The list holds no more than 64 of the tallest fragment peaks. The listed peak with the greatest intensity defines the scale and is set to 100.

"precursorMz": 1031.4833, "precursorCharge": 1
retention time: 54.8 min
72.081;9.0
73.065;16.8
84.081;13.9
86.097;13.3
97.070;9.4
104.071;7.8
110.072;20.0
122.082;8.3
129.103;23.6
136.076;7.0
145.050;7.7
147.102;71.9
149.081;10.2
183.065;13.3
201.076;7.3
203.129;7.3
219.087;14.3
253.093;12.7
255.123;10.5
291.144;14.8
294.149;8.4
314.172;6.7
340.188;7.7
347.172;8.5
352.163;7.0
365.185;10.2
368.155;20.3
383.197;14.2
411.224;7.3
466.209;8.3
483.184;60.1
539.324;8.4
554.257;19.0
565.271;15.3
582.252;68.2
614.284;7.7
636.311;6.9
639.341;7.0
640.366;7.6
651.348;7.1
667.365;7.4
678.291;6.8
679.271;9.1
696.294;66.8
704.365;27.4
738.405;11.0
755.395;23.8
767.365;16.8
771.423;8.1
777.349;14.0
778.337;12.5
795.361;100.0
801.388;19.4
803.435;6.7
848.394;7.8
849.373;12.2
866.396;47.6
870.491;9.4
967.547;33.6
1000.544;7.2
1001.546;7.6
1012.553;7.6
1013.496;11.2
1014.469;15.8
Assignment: TEHDVNVAF
Conf.: 99%
Mods: none; Calculated monoisotopic mass: 1030.4720 Da; Precursor mass error: +3.9 ppm; Backbone bonds with an ion: 7 of 8; Source protein: Gamma-tubulin complex component 4 (TUBGCP4, Q9UGJ1); Protein positions: 388-396; Protein's organism: Homo sapiens; Residues whose order the peaks leave open: T1-E2
Assignments: 72.081 [V immonium] | 110.072 [H immonium] | 253.093 [int. HD] | 352.163 [int. HDV] | 368.155 [b3] | 483.184 [b4] | 554.257 [a5] | 582.252 [b5] | 679.271 [b6-17] | 696.294 [b6] | 767.365 [a7] | 777.349 [b7-18] | 778.337 [b7-17] | 795.361 [b7] | 801.388 [y7] | 848.394 [b8-18] | 849.373 [b8-17] | 866.396 [b8]

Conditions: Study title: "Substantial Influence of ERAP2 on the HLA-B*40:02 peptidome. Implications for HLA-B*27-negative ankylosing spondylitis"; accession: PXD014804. Species of origin: Homo sapiens. Sample details: strain: HMy2.C1R transfected with HLA-B*40:02; material: B lymphoblastoid cells; extract: HLA class I-bound peptides (W6/32 immunoaffinity, acid elution). Prep note: protease digestion skipped. The fragmentation method was HCD, and the measurements were made on Q Exactive.